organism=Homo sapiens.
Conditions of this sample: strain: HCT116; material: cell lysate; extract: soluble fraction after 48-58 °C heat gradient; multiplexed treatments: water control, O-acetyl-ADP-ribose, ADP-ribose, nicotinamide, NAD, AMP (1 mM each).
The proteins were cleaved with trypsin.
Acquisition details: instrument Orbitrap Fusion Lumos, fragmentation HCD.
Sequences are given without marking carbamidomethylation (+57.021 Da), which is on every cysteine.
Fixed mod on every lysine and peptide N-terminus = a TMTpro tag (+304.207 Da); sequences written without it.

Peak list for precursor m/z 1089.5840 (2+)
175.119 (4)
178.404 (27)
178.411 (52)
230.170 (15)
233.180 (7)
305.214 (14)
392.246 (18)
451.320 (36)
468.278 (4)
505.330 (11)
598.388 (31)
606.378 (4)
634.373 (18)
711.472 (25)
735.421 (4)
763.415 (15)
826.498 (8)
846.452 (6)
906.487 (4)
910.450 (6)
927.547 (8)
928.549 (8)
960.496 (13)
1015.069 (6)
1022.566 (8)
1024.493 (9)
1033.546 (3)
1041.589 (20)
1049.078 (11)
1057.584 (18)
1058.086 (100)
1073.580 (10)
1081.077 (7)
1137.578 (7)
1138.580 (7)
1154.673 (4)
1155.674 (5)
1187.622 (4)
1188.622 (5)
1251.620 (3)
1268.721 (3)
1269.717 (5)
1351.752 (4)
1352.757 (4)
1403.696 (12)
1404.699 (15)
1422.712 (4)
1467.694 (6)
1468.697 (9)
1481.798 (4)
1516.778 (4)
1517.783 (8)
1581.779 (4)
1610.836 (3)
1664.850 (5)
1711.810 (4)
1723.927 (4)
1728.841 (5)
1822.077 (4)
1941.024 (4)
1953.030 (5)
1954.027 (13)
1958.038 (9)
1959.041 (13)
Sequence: SLEEM[+15.9949]NINTDIFK (prob. 99%)
Calculated monoisotopic mass: 2177.1535 Da; Mass error: -0.0 ppm; Bond coverage: 12 of 12; Observed mass: 2177.153 Da
Fragment matches:
m/z 305.21: whole tag
m/z 392.25: b1
m/z 451.32: y1
m/z 505.33: b2
m/z 598.39: y2
m/z 606.38: a3
m/z 634.37: b3
m/z 711.47: y3
m/z 735.42: a4
m/z 763.42: b4
m/z 826.50: y4
m/z 846.45: b5-CH4SO
m/z 910.45: b5
m/z 927.55: y5
m/z 928.55: y5 M+1
m/z 960.50: b6-CH4SO
m/z 1024.49: b6
m/z 1041.59: y6
m/z 1057.58: precursor-CH4SO 2+
m/z 1073.58: b7-CH4SO
m/z 1081.08: precursor-NH3 2+
m/z 1137.58: b7
m/z 1138.58: b7 M+1
m/z 1154.67: y7
m/z 1155.67: y7 M+1
m/z 1187.62: b8-CH4SO
m/z 1188.62: b8-CH4SO M+1
m/z 1251.62: b8
m/z 1268.72: y8
m/z 1351.75: y9-CH4SO
m/z 1352.76: y9-CH4SO M+1
m/z 1403.70: b10-CH4SO
m/z 1404.70: b10-CH4SO M+1
m/z 1467.69: b10
m/z 1468.70: b10 M+1
m/z 1516.78: b11-CH4SO
m/z 1517.78: b11-CH4SO M+1